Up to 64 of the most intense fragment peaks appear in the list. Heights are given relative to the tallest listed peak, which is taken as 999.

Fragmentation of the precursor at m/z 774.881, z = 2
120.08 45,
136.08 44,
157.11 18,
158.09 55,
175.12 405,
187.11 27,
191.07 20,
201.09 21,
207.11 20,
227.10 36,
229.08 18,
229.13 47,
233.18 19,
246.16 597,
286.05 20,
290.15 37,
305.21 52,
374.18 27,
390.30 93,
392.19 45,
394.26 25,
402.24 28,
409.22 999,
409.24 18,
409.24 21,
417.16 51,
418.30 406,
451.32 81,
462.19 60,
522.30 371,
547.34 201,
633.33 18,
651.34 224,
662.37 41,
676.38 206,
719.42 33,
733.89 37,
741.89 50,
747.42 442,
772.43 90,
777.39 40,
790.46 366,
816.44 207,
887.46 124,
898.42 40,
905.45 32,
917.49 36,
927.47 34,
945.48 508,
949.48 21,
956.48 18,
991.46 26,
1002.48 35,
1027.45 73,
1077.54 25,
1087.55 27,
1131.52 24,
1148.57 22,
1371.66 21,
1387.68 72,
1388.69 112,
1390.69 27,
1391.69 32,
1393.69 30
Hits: {"[+304.2071]-IEEAC[+47.9847]EIYAR": "high, 90%"}
Molecular formula: C59[13C]7H106N14[15N]2O24S | Explained intensity: 63% | Cleavages seen: 9 of 9 | Taxon: Mus musculus | Precursor neutral mass: 1547.747 Da
Fragment matches: y1 175.12, y2 246.16, y3 409.22, y4 522.30, y5 651.34, b1 418.30, b2 547.34, b3 676.38, b4 747.42, b5 898.42, b6 1027.45, y1-H2O 157.11, y1-NH3 158.09, y2-NH3 229.13, y3-NH3 392.19, y5-H2O 633.33, a1 390.30, a4 719.42, internal EA 201.09, imm. Y 136.08, cleaved tag 305.21

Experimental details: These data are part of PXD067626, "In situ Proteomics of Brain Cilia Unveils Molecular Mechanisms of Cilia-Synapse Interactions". Sampled organism(s): Mus musculus. Sample conditions: extract: streptavidin-enriched biotinylated proteins; fraction: fraction 1. Proteins were proteolysed with trypsin. MS2 fragmentation method: HCD.